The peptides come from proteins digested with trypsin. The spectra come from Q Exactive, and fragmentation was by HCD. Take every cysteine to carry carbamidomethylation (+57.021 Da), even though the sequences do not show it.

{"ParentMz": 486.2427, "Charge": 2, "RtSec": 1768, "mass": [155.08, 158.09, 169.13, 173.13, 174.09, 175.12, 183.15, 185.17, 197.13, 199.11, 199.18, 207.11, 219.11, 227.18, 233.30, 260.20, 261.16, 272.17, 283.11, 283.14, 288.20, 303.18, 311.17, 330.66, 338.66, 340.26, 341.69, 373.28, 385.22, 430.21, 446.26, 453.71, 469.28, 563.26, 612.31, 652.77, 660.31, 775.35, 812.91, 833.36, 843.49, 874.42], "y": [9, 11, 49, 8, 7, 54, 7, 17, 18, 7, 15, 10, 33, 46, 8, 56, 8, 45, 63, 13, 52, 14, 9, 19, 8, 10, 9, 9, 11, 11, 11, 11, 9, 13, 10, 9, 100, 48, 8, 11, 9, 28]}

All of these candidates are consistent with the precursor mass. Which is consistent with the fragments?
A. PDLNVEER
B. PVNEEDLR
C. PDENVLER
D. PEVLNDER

Pick B, PVNEEDLR. b and y ion matches: 2 for A, 6 for B, 2 for C and 2 for D.

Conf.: 0.98
Annotation:
175.12,y1
288.20,y2
775.35,y6
874.42,y7
197.13,b2
311.17,b3
158.09,y1-17
385.22,y3-18
169.13,a2